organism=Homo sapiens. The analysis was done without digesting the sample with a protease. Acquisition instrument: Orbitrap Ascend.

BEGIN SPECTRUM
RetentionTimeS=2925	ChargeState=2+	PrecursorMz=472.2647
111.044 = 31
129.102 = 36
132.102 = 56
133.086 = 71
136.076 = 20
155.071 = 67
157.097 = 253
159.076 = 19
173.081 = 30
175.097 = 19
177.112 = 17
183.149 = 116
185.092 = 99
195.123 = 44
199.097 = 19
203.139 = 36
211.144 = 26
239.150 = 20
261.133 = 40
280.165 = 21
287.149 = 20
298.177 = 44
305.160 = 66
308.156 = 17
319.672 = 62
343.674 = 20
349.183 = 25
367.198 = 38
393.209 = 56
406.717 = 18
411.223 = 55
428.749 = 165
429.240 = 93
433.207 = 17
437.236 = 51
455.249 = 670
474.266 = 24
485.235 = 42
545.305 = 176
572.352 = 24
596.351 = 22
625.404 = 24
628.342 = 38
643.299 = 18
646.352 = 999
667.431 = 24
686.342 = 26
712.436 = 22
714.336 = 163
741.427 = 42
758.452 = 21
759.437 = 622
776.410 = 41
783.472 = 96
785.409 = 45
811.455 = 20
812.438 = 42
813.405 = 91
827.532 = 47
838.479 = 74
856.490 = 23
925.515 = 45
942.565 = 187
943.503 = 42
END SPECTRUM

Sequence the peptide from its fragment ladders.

Precursor neutral mass is 942.515 Da (m/z 472.2647, charge state 2+).

y series, reading in from the C-terminus, initial value water plus a proton (19.018):
y1 132.102: +113.084 = L/I
y2 203.139: +71.037 = A
y4 474.266: +271.127 = a gap that could be D + R
y5 545.305: +71.039 = A
y6 646.352: +101.047 = T
y7 759.437: +113.085 = L/I
y8 856.490: +97.053 = P
Going from the last y ion to the whole peptide (MH+): 87.03 = S

b series | from N-terminus | start H+ (1.007):
b2 185.092: +184.085 = a gap that could be P + S
b3 298.177: +113.085 = L/I

Combined: SPLTA[271.127 Da]AL. These steps give only the mass of each gap. L stands for leucine or isoleucine, which have the same mass.

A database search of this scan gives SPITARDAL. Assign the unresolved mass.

271.127 Da is RD, whose residues add up to 271.128.
The whole peptide comes to 942.513 Da, against 942.515 measured.

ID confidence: 99%
Peak annotations:
- y1, 132.10
- a2, 157.10
- internal PI-CO, 183.15
- b2, 185.09
- y2, 203.14
- internal PI, 211.14
- b3-H2O, 280.17
- b3, 298.18
- b8^2+, 406.72
- y8^2+, 428.75
- y4, 474.27
- y5, 545.31
- y6-H2O, 628.34
- y6, 646.35
- y7-H2O, 741.43
- y7, 759.44
- y8-H2O, 838.48
- y8, 856.49